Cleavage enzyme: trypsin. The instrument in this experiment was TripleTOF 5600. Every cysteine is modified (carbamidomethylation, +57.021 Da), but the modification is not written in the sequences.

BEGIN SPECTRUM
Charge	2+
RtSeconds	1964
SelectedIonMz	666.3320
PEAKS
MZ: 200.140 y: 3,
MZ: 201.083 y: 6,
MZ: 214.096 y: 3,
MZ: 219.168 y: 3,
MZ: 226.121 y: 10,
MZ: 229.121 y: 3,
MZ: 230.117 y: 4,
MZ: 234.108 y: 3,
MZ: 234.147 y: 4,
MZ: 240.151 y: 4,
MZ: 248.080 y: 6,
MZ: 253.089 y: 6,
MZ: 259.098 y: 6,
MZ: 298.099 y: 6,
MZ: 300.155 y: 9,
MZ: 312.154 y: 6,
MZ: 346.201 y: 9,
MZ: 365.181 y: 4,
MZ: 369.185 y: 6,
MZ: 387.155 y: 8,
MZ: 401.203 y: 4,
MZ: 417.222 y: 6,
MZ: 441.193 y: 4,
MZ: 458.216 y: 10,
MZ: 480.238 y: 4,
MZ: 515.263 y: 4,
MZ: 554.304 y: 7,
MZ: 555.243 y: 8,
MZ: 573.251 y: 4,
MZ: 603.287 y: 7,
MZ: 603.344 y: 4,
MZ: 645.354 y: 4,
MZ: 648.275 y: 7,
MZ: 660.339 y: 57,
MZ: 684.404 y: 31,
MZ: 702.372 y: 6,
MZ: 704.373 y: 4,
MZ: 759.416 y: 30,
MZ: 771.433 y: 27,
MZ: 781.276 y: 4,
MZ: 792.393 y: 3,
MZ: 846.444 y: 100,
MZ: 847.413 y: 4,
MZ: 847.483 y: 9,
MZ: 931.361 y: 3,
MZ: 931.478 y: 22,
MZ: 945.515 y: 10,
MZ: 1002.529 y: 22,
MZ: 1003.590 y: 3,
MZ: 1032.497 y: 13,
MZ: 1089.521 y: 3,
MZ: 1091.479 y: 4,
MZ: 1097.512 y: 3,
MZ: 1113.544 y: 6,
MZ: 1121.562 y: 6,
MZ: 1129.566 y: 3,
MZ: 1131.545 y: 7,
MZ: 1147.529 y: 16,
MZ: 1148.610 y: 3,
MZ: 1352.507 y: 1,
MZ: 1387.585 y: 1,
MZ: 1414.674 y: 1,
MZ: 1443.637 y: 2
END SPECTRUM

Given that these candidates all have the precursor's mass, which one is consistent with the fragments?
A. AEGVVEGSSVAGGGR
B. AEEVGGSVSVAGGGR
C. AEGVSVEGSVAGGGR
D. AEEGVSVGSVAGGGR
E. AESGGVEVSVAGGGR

D (AEEGVSVGSVAGGGR). Matched b and y ion counts: 2 for A, 4 for B, 3 for C, 9 for D and 2 for E.

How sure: 0.99
Fragment matches: 417.222 -> y5 | 660.339 -> y8 | 759.416 -> y9 | 846.444 -> y10 | 945.515 -> y11 | 1002.529 -> y12 | 201.083 -> b2 | 387.155 -> b4 | 573.251 -> b6 | 1113.544 -> y13-18 | 555.243 -> b6-18